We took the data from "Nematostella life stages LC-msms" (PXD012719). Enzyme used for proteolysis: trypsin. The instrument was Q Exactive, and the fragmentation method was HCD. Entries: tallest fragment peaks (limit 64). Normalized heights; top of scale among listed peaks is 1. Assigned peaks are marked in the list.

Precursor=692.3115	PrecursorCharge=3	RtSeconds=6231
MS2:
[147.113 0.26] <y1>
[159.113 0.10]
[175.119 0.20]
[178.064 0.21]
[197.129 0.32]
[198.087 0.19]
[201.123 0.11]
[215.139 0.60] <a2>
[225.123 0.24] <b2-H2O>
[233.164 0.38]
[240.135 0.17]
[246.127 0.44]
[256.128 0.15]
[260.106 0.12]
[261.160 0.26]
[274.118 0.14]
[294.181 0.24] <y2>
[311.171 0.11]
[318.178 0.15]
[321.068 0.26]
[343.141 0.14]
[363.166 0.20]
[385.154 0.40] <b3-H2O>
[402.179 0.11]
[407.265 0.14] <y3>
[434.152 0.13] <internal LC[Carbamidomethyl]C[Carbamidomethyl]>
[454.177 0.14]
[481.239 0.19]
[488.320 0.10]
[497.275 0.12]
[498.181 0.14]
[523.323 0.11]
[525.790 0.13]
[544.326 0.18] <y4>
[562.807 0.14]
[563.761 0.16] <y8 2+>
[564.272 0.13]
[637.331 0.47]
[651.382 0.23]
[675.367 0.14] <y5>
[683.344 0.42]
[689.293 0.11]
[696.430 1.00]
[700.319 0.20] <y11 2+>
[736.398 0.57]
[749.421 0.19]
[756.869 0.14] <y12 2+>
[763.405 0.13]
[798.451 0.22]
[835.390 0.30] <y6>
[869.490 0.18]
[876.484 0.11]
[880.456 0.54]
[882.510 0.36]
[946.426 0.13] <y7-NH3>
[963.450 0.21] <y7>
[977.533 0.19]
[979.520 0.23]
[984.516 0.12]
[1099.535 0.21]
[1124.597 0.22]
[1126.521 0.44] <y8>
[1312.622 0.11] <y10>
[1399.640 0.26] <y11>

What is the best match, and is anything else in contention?
ELC[Carbamidomethyl]C[Carbamidomethyl]ISSVYQC[Carbamidomethyl]MHLFK
Chance of being right: 99%

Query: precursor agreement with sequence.
-0.9 ppm, based on a calculated m/z of 692.3121.

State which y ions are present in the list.
y1, y2, y3, y4, y5, y6, y7, y8, y10, y11 and y12.

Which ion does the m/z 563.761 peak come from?
For m/z 563.761, the assignment is y8 2+: the last 8 residues (YQCMHLFK), charge 2+.

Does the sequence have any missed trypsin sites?
It has none.